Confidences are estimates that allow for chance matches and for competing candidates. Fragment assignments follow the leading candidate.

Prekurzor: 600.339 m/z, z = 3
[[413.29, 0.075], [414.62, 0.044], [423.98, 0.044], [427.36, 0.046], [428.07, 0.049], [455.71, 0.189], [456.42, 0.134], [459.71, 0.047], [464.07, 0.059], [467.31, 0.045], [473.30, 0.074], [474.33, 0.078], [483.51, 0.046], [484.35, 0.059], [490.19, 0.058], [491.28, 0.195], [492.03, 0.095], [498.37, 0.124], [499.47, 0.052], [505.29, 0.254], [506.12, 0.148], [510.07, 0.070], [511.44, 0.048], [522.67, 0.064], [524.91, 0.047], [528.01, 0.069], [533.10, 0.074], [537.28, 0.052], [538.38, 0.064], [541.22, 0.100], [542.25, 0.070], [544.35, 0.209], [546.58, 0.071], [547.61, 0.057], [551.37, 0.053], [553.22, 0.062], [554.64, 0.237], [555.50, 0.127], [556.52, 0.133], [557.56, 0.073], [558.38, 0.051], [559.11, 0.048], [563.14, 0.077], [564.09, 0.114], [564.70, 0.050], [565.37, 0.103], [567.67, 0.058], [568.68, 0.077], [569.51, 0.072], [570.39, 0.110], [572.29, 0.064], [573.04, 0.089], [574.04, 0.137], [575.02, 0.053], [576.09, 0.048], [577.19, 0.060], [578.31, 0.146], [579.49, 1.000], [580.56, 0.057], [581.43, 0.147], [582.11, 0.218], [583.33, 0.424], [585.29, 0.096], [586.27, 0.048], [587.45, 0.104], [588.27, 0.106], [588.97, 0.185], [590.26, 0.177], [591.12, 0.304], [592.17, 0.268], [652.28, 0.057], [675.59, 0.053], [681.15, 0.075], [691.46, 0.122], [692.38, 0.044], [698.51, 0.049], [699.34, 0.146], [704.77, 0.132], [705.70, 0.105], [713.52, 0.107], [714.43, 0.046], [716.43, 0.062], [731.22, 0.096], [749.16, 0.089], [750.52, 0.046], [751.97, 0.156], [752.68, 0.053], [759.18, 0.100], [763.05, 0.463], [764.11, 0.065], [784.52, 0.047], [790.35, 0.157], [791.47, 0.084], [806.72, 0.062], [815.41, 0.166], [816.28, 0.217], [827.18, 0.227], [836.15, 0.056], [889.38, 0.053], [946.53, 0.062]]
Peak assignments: [(455.71, "b(8)++"), (498.37, "b(4)"), (499.47, "b(4) isotope"), (505.29, "b(9)++"), (537.28, "y(4)"), (583.33, "b(11)++"), (691.46, "y(6)"), (692.38, "y(6) isotope"), (699.34, "b(6)-NH3"), (713.52, "b(13)++"), (716.43, "b(6)"), (763.05, "b(14)++"), (790.35, "y(7)"), (791.47, "y(7) isotope"), (827.18, "b(15)++"), (946.53, "y(9)")]
Match: IRIDAM(+15.99)HGVVGPYVKK
Match probability: 0.99
Other contenders: none found
Formula: C81H135N23O21S; Monoisotopic mass: 1797.9924 Da; Intensity explained: 23%; Backbone bonds with an ion: 11 of 15; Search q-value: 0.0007; Residues the ladder does not order: I1-D4, A5-M6

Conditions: organism=Mus musculus. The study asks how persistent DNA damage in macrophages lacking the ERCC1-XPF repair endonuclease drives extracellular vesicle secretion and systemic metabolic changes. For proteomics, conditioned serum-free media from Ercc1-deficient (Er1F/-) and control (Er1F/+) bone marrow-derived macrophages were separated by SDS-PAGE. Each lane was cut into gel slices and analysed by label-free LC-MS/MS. Recorded for this sample: run type: fraction series; material: bone marrow-derived macrophage conditioned medium; medium: serum-free medium; time: 24 hours culture; extract: SDS-PAGE gel slices, in-gel trypsin digest. Cleaved with trypsin. Mass spectrometer used: LTQ Orbitrap. Fragment m/z values are accurate only to about 0.5.